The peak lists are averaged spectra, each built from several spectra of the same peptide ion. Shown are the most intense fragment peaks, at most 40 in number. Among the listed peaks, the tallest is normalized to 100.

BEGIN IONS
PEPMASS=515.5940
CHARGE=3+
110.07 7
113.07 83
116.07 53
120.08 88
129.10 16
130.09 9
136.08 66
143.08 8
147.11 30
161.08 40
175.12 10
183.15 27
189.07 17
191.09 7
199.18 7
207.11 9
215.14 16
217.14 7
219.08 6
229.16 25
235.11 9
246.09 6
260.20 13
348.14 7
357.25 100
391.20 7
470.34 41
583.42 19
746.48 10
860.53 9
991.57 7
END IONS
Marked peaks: 357.25 (y3), 120.08 (immonium F), 136.08 (immonium Y), 470.34 (y4), 161.08 (a2), 147.11 (y1), 583.42 (y5), 189.07 (b2), 129.10 (y1-H2O), 260.20 (y2), 746.48 (y6), 130.09 (y1-NH3), 860.53 (y7), 207.11 (int. FS-CO), 235.11 (int. FS), 191.09 (int. SM-CO), 391.20 (int. NYL), 991.57 (y8), 246.09 (int. MN), 219.08 (int. SM)
Best match: GMFSMMNYLLPLK (prob. 99%)
Chemical formula: C71H113N15O17S3; Calculated monoisotopic mass: 1543.7601 Da; Backbone bonds with an ion: 9 of 12; From protein: Phosphoenolpyruvate carboxykinase (ATP) (pckA, P22259); Order not shown by the fragments: G1-M2, F3-M5

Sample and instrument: This sample is of Escherichia coli origin. Frag. method: HCD.